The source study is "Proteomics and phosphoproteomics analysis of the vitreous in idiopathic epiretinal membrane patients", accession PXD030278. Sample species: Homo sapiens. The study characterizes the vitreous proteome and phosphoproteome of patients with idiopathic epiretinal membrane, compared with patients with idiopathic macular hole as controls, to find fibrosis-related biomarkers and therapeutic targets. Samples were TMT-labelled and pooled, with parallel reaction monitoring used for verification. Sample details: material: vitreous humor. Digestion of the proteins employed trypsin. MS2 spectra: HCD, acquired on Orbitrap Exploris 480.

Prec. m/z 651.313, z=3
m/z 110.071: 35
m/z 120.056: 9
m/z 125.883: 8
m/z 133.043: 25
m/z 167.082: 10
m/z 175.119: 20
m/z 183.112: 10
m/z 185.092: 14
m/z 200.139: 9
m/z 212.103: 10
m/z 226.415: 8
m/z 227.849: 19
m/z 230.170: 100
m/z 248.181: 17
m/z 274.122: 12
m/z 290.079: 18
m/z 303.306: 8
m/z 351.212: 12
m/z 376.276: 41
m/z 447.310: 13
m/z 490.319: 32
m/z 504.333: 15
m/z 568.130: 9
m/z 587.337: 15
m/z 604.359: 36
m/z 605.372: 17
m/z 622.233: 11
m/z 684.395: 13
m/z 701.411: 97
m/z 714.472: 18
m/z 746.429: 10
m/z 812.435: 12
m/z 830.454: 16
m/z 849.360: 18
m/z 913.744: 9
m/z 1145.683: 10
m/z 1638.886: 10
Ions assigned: 133.043 [C(cam) immonium] | 212.103 [PN internal] | 230.170 [tag ion] | 274.122 [b2] | 290.079 [C[Carbamidomethyl]E internal] | 351.212 [y4++] | 376.276 [y1] | 490.319 [y2] | 587.337 [y3-NH3] | 604.359 [y3] | 622.233 [b6] | 684.395 [y4-NH3] | 701.411 [y4] | 830.454 [y5] | 849.360 [b8]
Hits: {"LC[Carbamidomethyl]M[Oxidation]GSGLNLC[Carbamidomethyl]EPNNK[TMT6plex]": "firm, 99%"}
Modified residues: carbamidomethylation on C2, oxidation on M3, carbamidomethylation on C10 and a TMT 6/10/11-plex tag on K15
Intensity explained: 61%
Cleavages seen: 8 of 14
Source protein: Serotransferrin (TF, P02787)
Organism: Homo sapiens
Observed mass: 1950.917 Da
Residues whose order the peaks leave open: L1-C2, M3-G6, L7-N8, L9-C10